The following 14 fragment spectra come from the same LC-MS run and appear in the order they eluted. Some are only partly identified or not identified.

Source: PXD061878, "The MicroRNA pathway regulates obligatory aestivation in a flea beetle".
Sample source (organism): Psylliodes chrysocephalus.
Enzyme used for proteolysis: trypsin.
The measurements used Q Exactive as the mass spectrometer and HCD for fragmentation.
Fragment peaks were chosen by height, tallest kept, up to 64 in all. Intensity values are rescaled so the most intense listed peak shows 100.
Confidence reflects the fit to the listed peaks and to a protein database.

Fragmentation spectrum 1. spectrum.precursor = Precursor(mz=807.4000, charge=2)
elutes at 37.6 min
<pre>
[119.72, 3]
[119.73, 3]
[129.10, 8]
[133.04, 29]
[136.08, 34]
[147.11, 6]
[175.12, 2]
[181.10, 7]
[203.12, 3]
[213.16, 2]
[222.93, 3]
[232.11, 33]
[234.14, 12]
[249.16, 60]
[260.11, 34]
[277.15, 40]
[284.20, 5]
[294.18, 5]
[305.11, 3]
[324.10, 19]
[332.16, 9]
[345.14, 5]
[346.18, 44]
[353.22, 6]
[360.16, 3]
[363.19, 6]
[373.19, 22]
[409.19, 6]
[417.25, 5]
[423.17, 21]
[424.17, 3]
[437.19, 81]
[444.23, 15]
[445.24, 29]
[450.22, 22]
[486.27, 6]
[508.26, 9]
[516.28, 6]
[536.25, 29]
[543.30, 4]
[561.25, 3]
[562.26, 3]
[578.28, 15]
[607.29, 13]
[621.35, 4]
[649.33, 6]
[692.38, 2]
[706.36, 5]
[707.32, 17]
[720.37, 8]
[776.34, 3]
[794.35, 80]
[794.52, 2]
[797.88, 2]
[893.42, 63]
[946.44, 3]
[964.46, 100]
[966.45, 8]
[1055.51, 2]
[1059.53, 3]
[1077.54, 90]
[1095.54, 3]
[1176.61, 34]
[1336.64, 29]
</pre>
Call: IYC[Carbamidomethyl]VLAVSEQSESK with an M+1 precursor
Certainty: almost certain
Cleavages seen: 12 of 13; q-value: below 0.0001; Species: Psylliodes chrysocephalus; Observed mass: 1612.785 Da (M+1 peak); Residues whose order the peaks leave open: I1-Y2
Ions assigned:
y1-H2O	129.10
C(cam) immonium	133.04
Y immonium	136.08
y1	147.11
VL internal	213.16
C[Carbamidomethyl]V-CO internal	232.11
y2	234.14
a2	249.16
C[Carbamidomethyl]V internal	260.11
b2	277.15
VLA internal	284.20
YC[Carbamidomethyl] internal	324.10
SEQ internal	345.14
y3	363.19
C[Carbamidomethyl]VL internal	373.19
a3	409.19
YC[Carbamidomethyl]V internal	423.17
b3	437.19
C[Carbamidomethyl]VLA internal	444.23
y4	450.22
a4	508.26
b4	536.25
y5-NH3	561.25
y5	578.28
a5	621.35
b5	649.33
a6	692.38
y6	707.32
b6	720.37
y7-H2O	776.34
y7	794.35
y8	893.42
y9-H2O	946.44
y9	964.46
y10-H2O	1059.53
y10	1077.54
y11	1176.61
y12	1336.64

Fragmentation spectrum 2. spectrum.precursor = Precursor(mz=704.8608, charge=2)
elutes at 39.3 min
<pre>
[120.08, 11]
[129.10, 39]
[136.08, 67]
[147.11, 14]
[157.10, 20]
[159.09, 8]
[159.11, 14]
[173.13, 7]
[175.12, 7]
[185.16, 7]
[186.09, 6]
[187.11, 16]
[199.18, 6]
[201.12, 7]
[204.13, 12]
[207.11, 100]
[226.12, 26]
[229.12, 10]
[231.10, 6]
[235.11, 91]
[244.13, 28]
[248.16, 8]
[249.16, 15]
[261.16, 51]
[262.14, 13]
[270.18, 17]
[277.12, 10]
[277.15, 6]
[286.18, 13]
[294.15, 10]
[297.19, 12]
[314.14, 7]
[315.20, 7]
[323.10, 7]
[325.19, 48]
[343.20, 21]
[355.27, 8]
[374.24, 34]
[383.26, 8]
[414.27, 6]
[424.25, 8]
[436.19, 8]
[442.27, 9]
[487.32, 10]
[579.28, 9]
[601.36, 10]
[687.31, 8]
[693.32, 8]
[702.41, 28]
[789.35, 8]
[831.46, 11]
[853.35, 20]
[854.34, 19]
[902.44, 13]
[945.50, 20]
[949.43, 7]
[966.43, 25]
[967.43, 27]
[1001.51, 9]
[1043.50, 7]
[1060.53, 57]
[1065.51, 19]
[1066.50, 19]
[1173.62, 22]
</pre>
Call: AYIDNETNILGGK with an M+1 precursor
Certainty: almost certain
Cleavages seen: 11 of 12; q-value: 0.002; Species: Psylliodes chrysocephalus; Observed mass: 1407.707 Da (M+1 peak); Residues whose order the peaks leave open: A1-Y2
Ions assigned:
y1-H2O	129.10
Y immonium	136.08
y1	147.11
y2-NH3	187.11
ID-CO internal	201.12
y2	204.13
a2	207.11
ID internal	229.12
ET internal	231.10
b2	235.11
y3-NH3	244.13
YI-CO internal	249.16
y3	261.16
YI internal	277.15
y7-NH3++	343.20
y4	374.24
TNIL internal	442.27
y5	487.32
y6	601.36
y7	702.41
b7-H2O	789.35
y8	831.46
y9	945.50
y10-NH3	1043.50
y10	1060.53
y11	1173.62

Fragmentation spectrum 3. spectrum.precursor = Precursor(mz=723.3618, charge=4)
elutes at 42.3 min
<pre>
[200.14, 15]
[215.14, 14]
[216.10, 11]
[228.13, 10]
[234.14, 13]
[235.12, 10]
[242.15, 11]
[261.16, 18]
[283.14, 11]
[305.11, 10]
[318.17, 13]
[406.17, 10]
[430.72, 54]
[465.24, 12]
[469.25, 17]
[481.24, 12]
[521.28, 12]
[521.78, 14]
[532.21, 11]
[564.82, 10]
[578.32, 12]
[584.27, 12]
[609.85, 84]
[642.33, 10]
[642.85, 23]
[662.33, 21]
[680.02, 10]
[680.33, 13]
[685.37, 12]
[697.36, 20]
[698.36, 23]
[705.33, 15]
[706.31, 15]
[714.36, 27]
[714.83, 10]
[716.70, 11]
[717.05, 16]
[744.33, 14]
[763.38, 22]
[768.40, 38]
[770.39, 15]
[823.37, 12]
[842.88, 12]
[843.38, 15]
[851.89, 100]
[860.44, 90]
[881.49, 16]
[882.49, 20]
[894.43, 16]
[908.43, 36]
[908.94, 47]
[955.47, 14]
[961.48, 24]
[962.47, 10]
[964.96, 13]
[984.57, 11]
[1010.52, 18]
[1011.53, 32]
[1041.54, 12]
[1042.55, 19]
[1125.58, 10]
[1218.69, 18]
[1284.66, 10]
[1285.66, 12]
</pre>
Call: TNQLDLEHGHVDQSAGILTPTGEIESK with an M+1 precursor
Certainty: highly likely
Cleavages seen: 11 of 26; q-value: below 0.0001; Species: Psylliodes chrysocephalus; Observed mass: 2889.418 Da (M+1 peak); Residues whose order the peaks leave open: T1-N2, Q3-D12, S14-A15, G22-E25, S26-K27
Ions assigned:
b2	216.10
y2	234.14
AGI internal	242.15
y8++	430.72
y9++	481.24
y6	662.33
b12++	680.33
b13++	744.33
y7	763.38
b15++	823.37
b16-H2O++	842.88
b16-NH3++	843.38
b16++	851.89
y8	860.44
b17++	908.43
b17++ isotope	908.94
y9	961.48
b18++	964.96

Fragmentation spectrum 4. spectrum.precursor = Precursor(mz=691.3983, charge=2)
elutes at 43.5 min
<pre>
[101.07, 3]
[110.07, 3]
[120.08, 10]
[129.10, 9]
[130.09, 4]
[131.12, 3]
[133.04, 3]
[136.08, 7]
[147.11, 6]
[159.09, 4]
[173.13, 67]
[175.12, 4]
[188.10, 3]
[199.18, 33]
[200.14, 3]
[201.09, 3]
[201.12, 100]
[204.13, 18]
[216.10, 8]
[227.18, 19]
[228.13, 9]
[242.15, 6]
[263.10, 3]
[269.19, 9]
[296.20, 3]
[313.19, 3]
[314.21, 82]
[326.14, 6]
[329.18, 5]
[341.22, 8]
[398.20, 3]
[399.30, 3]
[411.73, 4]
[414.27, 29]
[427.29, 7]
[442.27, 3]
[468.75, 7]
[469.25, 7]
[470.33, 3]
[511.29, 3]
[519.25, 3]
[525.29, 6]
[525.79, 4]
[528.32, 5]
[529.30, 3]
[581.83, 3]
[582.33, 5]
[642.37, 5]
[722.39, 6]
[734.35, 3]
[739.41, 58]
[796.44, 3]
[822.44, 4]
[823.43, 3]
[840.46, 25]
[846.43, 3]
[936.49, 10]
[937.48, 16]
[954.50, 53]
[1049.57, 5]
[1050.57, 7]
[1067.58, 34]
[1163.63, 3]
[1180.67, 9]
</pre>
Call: SIIINTPNNPLGK with an M+1 precursor
Certainty: almost certain
Cleavages seen: 9 of 12; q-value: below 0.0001; Species: Psylliodes chrysocephalus; Observed mass: 1380.782 Da (M+1 peak); Residues whose order the peaks leave open: S1-I2, P7-N8, P10-L11
Ions assigned:
y1-H2O	129.10
y1-NH3	130.09
y1	147.11
a2	173.13
NT-CO internal	188.10
II-CO internal	199.18
IN-CO internal	200.14
b2	201.12
y2	204.13
NT internal	216.10
II internal	227.18
IN internal	228.13
b3-H2O	296.20
b3	314.21
PNN internal	326.14
INT internal	329.18
IIN internal	341.22
a4	399.30
y8-H2O++	411.73
y4	414.27
b4	427.29
IINT internal	442.27
y9-H2O++	468.75
y9-NH3++	469.25
y5-NH3	511.29
y10-H2O++	525.29
y10-NH3++	525.79
y5	528.32
y11-H2O++	581.83
y11-H2O++ isotope	582.33
y7-NH3	722.39
y7	739.41
y8-H2O	822.44
y8-NH3	823.43
y8	840.46
y9-H2O	936.49
y9-NH3	937.48
y9	954.50
y10-H2O	1049.57
y10-H2O isotope	1050.57
y10	1067.58
y11	1180.67

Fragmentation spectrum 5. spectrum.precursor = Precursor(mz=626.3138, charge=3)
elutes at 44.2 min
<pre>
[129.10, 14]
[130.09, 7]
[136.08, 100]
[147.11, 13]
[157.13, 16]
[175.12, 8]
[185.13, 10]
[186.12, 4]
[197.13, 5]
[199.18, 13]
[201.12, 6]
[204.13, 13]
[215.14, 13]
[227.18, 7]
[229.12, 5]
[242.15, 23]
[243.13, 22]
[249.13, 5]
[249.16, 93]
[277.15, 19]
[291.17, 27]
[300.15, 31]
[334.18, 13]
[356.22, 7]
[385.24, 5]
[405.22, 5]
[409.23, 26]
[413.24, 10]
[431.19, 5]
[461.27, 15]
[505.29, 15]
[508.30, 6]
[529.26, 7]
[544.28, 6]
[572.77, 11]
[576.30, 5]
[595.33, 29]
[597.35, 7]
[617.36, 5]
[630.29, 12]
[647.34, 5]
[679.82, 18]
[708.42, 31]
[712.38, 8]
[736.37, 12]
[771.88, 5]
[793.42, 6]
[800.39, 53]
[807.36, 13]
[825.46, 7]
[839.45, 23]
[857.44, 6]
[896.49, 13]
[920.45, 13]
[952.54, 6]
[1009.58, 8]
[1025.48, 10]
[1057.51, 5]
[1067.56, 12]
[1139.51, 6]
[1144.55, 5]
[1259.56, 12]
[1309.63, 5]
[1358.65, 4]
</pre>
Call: YLGAIVDSHLC[Carbamidomethyl]ADGISGK with an M+1 precursor
Certainty: almost certain
Cleavages seen: 15 of 17; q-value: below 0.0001; Species: Psylliodes chrysocephalus; Observed mass: 1875.920 Da (M+1 peak); Residues whose order the peaks leave open: Y1-L2, G14-I15
Ions assigned:
y1-H2O	129.10
y1-NH3	130.09
Y immonium	136.08
y1	147.11
AI-CO internal	157.13
AI internal	185.13
y2-H2O	186.12
IS internal	201.12
y2	204.13
LGA internal	242.15
a2	249.16
b2	277.15
y3	291.17
b3	334.18
b4	405.22
y5	461.27
y10++	529.26
y11++	572.77
y6	576.30
b6	617.36
y12++	630.29
y7	647.34
y13++	679.82
y14++	736.37
y15++	771.88
y16++	800.39
y8	807.36
y9	920.45
y10	1057.51
y11	1144.55
y12	1259.56
y13	1358.65

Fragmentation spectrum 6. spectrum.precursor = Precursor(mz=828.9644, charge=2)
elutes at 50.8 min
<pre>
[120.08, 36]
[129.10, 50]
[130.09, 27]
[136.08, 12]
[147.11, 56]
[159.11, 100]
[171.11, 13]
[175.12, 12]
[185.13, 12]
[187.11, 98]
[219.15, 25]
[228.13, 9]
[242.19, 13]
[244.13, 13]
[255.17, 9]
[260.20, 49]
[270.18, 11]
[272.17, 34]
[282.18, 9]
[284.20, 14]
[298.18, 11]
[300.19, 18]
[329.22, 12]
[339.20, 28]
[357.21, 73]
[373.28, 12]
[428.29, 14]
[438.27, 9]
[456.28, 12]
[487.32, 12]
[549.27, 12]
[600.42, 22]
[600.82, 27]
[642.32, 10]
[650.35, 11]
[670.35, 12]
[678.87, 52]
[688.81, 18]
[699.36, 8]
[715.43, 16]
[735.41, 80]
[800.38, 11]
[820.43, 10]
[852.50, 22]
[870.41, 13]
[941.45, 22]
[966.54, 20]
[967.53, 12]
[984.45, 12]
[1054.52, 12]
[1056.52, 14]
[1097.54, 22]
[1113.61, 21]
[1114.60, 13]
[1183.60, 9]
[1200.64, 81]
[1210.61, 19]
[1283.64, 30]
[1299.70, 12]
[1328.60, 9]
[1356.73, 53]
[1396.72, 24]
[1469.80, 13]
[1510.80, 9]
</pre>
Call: SVIGVSFNHDLNIIK with an M+1 precursor
Certainty: almost certain
Cleavages seen: 13 of 14; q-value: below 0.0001; Species: Psylliodes chrysocephalus; Observed mass: 1655.914 Da (M+1 peak); Residues whose order the peaks leave open: S1-V2
Ions assigned:
F immonium	120.08
y1-H2O	129.10
y1-NH3	130.09
y1	147.11
a2	159.11
IG internal	171.11
b2	187.11
LN internal	228.13
y2-H2O	242.19
GVS internal	244.13
y2	260.20
VIG internal	270.18
b3-H2O	282.18
b3	300.19
a4	329.22
b4-H2O	339.20
b4	357.21
y3	373.28
a5	428.29
b5-H2O	438.27
b5	456.28
y4	487.32
y5	600.42
y10++	600.82
b12++	642.32
y11++	650.35
y12-NH3++	670.35
y12++	678.87
y6	715.43
y13++	735.41
y7	852.50
y8	966.54
b10	1056.52
y9	1113.61
y10-NH3	1183.60
y10	1200.64
b12	1283.64
y11	1299.70
y12	1356.73
b13	1396.72
y13	1469.80

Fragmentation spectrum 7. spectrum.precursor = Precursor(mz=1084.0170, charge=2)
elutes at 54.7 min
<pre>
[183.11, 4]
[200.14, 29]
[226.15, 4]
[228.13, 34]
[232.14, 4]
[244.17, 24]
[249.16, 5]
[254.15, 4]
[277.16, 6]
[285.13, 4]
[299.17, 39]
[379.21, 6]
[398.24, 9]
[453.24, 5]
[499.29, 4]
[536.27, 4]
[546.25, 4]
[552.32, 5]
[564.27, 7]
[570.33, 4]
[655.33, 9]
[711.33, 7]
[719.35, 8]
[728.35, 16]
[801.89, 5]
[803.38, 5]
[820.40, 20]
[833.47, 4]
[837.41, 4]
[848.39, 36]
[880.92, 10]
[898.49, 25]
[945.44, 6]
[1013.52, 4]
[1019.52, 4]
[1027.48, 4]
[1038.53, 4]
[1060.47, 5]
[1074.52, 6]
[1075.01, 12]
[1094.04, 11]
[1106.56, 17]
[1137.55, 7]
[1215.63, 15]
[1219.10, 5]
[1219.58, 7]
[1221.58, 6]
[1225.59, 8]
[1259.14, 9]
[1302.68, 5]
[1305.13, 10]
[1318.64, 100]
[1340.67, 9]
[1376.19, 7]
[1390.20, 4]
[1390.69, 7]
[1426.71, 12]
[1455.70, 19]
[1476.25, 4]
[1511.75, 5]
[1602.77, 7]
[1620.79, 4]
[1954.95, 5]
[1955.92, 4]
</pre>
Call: LYESAFHPDSGELQNVFGR with an M+1 precursor
Certainty: almost certain
Cleavages seen: 12 of 18; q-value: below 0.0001; Species: Psylliodes chrysocephalus; Observed mass: 2166.019 Da (M+1 peak); Residues whose order the peaks leave open: L1-Y2, G11-E12, L13-V16, G18-R19
Ions assigned:
y2	232.14
a2	249.16
b2	277.16
FH internal	285.13
y3	379.21
a5	536.27
b5-H2O	546.25
b5	564.27
b6	711.33
y13-H2O++	719.35
y13++	728.35
y14++	801.89
a7	820.40
y7	833.47
y15++	837.41
b7	848.39
y16++	880.92
b8	945.44
y9	1019.52
b9	1060.47
prec-H2O++	1074.52
prec-NH3++	1075.01
y10	1106.56
y11	1221.58
y12	1318.64
y13	1455.70
y14	1602.77

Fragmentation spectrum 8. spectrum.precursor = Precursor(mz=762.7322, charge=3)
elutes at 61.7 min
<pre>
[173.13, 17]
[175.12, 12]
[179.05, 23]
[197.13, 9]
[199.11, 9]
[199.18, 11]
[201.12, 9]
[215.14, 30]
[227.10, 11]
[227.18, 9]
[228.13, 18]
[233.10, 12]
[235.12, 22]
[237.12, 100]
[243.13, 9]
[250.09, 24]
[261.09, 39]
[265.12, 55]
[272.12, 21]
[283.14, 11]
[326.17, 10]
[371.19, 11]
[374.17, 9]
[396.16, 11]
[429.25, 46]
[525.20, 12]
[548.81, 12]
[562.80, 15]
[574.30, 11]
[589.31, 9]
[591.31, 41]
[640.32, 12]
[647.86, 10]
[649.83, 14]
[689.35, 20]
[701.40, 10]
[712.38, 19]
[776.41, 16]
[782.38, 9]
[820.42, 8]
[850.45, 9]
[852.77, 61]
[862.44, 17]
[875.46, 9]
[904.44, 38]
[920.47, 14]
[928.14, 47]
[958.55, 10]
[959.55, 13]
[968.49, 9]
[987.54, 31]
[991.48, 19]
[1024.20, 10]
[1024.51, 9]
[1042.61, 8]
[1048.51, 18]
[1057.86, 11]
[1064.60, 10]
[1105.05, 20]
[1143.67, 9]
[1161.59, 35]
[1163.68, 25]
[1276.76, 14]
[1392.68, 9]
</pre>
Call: WRFPSLSLHGIEGAFSAPGQK with an M+1 precursor
Certainty: highly likely
Cleavages seen: 7 of 20; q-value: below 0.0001; Species: Psylliodes chrysocephalus; Observed mass: 2285.175 Da (M+1 peak); Residues whose order the peaks leave open: W1-L8, G13-A14, F15-A17, P18-K21
Ions assigned:
PGQ internal	283.14
IEGA internal	371.19
y4	429.25
b9++	562.80
b10++	591.31
b11++	647.86
y13++	649.83
b12++	712.38
b14++	776.41
y9	862.44
a8	959.55
b18-H2O++	968.49
b8	987.54
y10	991.48
y12	1161.59

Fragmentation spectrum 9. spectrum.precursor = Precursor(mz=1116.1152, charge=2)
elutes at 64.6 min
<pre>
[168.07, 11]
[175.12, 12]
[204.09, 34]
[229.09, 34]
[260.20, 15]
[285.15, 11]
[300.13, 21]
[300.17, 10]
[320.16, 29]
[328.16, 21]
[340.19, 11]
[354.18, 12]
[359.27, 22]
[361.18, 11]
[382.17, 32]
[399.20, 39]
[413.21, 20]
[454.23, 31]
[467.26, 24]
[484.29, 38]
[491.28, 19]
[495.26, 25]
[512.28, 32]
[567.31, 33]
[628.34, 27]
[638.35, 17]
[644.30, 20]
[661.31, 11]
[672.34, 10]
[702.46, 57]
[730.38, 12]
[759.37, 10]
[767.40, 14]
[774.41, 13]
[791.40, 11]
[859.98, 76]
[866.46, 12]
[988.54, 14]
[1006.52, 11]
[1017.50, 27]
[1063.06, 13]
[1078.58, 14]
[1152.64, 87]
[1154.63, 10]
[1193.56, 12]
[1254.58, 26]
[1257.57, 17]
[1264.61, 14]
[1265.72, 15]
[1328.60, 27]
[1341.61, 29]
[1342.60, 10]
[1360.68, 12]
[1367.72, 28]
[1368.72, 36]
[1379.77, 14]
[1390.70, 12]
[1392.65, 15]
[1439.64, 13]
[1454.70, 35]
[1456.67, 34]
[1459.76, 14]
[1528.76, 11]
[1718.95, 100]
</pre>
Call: AINGGVPELNIPTHDPFVVIK with an M+1 precursor
Certainty: highly likely
Cleavages seen: 8 of 20; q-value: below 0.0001; Species: Psylliodes chrysocephalus; Observed mass: 2230.216 Da (M+1 peak); Residues whose order the peaks leave open: A1-G5, P7-L9, P12-D15, P16-V18, I20-K21
Ions assigned:
NGG internal	229.09
y2	260.20
ING internal	285.15
NGGV internal	328.16
PEL internal	340.19
y3	359.27
b5	413.21
PELN internal	454.23
a6	484.29
b6-NH3	495.26
b6	512.28
PELNI internal	567.31
y6	702.46
y15++	859.98
b11	1078.58
y10	1152.64
y11	1265.72
y12	1379.77
y15	1718.95

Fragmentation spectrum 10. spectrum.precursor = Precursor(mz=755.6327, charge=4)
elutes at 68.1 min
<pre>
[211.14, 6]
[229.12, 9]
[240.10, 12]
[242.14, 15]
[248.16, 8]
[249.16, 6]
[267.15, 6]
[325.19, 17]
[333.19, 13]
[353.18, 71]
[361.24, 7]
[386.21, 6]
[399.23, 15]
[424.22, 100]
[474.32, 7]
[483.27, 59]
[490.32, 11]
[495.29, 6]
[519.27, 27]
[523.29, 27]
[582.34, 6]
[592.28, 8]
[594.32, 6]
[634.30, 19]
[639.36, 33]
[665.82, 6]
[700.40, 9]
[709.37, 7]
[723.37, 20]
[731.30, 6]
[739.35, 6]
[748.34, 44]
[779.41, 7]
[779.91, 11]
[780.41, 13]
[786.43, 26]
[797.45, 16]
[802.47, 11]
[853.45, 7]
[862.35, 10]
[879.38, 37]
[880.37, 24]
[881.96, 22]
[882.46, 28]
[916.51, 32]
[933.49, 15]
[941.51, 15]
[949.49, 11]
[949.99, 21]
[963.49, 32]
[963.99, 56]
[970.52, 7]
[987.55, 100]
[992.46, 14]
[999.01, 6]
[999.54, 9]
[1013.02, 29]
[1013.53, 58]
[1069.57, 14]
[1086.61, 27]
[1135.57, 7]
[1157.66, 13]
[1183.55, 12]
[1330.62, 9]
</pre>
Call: IGEPIKIENAQDHIFGYVIMNDWSAR with an M+3 precursor
Certainty: highly likely
Cleavages seen: 11 of 25; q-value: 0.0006; Species: Psylliodes chrysocephalus; Observed mass: 3018.502 Da (M+3 peak); Residues whose order the peaks leave open: I1-H13, S24-R26
Ions assigned:
y3	333.19
y4	519.27
y5	634.30
b13++	723.37
y6-NH3	731.30
y6	748.34
b14++	779.91
b14++ isotope	780.41
b15++	853.45
y7-NH3	862.35
y7	879.38
b16++	881.96
b16++ isotope	882.46
b17++	963.49
b17++ isotope	963.99
y8	992.46
b18++	1013.02
b18++ isotope	1013.53
b19++	1069.57

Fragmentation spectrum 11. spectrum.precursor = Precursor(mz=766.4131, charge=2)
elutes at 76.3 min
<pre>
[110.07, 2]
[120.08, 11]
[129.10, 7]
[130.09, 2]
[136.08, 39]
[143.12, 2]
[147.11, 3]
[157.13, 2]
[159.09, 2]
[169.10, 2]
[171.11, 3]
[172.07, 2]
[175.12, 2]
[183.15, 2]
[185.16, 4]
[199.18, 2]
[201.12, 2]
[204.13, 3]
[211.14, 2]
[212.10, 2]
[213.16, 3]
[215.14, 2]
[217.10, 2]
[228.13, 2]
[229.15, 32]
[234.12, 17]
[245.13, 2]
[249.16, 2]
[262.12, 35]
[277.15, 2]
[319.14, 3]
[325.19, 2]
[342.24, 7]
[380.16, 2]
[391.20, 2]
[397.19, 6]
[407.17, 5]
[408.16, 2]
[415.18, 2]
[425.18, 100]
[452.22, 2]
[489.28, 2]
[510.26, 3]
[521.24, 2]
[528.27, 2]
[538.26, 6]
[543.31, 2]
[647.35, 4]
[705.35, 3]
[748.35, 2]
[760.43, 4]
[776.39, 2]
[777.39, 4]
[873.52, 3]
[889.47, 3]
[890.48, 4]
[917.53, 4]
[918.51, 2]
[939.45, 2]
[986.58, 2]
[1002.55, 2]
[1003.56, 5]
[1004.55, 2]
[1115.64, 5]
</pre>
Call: GLEDILLATDSLNR with an M+2 precursor
Certainty: highly likely
Cleavages seen: 8 of 13; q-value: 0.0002; Species: Psylliodes chrysocephalus; Observed mass: 1530.812 Da (M+2 peak); Residues whose order the peaks leave open: G1-L2, E3-D4, T9-D10, S11-N13
Ions assigned:
a2	143.12
b2	171.11
y1	175.12
b4	415.18
y4	489.28
b5	528.27
y6	705.35
y7	776.39
y7 isotope	777.39
y8	889.47
y8 isotope	890.48
y9	1002.55
y9 isotope	1003.56
y10	1115.64

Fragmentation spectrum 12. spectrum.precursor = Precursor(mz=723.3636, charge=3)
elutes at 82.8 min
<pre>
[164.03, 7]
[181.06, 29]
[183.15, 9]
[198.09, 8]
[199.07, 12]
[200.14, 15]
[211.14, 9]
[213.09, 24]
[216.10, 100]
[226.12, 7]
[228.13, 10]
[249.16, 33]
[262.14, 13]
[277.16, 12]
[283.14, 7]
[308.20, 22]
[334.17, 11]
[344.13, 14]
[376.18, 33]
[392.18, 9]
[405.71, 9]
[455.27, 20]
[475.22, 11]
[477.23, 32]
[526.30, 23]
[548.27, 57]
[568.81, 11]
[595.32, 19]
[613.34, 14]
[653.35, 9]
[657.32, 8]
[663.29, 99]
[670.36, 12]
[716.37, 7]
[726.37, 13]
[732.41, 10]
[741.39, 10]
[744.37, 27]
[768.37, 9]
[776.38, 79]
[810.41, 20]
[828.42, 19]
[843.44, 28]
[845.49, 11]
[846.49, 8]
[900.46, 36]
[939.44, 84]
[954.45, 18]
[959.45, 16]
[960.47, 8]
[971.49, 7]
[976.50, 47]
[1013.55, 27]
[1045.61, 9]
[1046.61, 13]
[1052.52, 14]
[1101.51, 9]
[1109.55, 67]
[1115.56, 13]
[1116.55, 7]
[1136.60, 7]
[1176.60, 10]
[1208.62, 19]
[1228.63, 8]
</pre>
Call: SQPPLFASMVGLYIDATNDK with an M+1 precursor
Certainty: almost certain
Cleavages seen: 14 of 19; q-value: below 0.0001; Species: Psylliodes chrysocephalus; Observed mass: 2167.069 Da (M+1 peak); Residues whose order the peaks leave open: S1-Q2, P3-F6, D19-K20
Ions assigned:
PL-CO internal	183.15
b2-H2O	198.09
b2-NH3	199.07
PL internal	211.14
b2	216.10
QP internal	226.12
LY-CO internal	249.16
y2	262.14
LY internal	277.16
PPL internal	308.20
GLY internal	334.17
y3	376.18
PPLF internal	455.27
y4	477.23
PPLFA internal	526.30
y5	548.27
PPLFAS internal	613.34
y6	663.29
b6	670.36
b7	741.39
y7	776.38
b8-H2O	810.41
b8	828.42
y8	939.44
y18++	976.50
y9	1052.52
y10	1109.55
b11	1115.56
y11	1208.62

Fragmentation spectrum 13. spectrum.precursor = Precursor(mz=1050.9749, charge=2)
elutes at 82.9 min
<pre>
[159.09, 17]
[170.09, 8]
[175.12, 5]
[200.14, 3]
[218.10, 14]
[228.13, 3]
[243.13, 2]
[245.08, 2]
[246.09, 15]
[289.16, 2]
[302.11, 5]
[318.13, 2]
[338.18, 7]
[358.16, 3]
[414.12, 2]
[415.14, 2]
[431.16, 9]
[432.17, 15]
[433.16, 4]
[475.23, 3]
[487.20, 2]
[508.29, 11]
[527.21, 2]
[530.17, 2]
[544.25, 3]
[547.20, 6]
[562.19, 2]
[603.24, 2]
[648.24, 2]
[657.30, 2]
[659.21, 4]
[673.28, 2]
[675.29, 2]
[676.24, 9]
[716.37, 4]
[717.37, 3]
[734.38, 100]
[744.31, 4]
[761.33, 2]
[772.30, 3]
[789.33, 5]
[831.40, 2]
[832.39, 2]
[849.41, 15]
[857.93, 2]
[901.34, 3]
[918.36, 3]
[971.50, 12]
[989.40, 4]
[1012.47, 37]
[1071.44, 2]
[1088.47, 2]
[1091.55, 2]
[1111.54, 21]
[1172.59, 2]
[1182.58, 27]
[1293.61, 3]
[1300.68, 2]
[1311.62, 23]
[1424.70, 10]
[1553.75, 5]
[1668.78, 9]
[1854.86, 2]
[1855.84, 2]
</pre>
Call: NMWDELEAVYDPEGIYR with an M+1 precursor
Certainty: almost certain
Cleavages seen: 13 of 16; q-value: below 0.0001; Species: Psylliodes chrysocephalus; Observed mass: 2099.935 Da (M+1 peak); Residues whose order the peaks leave open: N1-M2, P12-E13, G14-I15
Ions assigned:
W immonium	159.09
y1	175.12
a2	218.10
EL internal	243.13
DE internal	245.08
b2	246.09
WD internal	302.11
MW internal	318.13
y2	338.18
DEL internal	358.16
b3-NH3	415.14
WDE internal	431.16
b3	432.17
DELE internal	487.20
y4	508.29
b4-NH3	530.17
b4	547.20
a5	648.24
b5-NH3	659.21
b5	676.24
y6-H2O	716.37
y6	734.38
a6	761.33
b6-NH3	772.30
b6	789.33
y7-H2O	831.40
y7-NH3	832.39
y7	849.41
b7-NH3	901.34
b7	918.36
b8	989.40
y8	1012.47
b9-NH3	1071.44
b9	1088.47
y9	1111.54
y10	1182.58
y11-H2O	1293.61
y11	1311.62
y12	1424.70
y13	1553.75
y14	1668.78
y15	1854.86

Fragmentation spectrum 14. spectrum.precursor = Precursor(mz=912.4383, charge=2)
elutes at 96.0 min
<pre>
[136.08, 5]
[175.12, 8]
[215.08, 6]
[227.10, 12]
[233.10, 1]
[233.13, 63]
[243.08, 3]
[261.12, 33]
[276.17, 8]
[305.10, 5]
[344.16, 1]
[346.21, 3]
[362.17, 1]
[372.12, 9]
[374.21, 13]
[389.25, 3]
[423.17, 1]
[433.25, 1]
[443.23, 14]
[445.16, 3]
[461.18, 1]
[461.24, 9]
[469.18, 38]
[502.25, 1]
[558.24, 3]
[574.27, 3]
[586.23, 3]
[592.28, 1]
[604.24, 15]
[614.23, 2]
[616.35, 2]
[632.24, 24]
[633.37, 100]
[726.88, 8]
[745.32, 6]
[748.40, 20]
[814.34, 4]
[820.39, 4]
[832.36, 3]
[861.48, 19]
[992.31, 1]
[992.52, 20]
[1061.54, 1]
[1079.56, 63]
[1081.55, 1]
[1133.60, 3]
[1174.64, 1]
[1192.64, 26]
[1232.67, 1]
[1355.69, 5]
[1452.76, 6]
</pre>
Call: C[Pyro-carbamidomethyl]VEPYLSMLDPFLTR
Certainty: more likely than not
Observed mass: 1822.862 Da
Ions assigned:
Y immonium	136.08
y1	175.12
a2	215.08
EP internal	227.10
PY-CO internal	233.13
b2	243.08
PY internal	261.12
y2	276.17
b3	372.12
PYL internal	374.21
y3	389.25
PYLS internal	461.24
b4	469.18
PYLSM internal	592.28
a5	604.24
b5-H2O	614.23
y5-NH3	616.35
b5	632.24
y5	633.37
y12++	726.88
b6	745.32
y6	748.40
b7-H2O	814.34
b7	832.36
y7	861.48
y8	992.52
y9-H2O	1061.54
y9	1079.56
y10-H2O	1174.64
y10	1192.64
y11	1355.69
y12	1452.76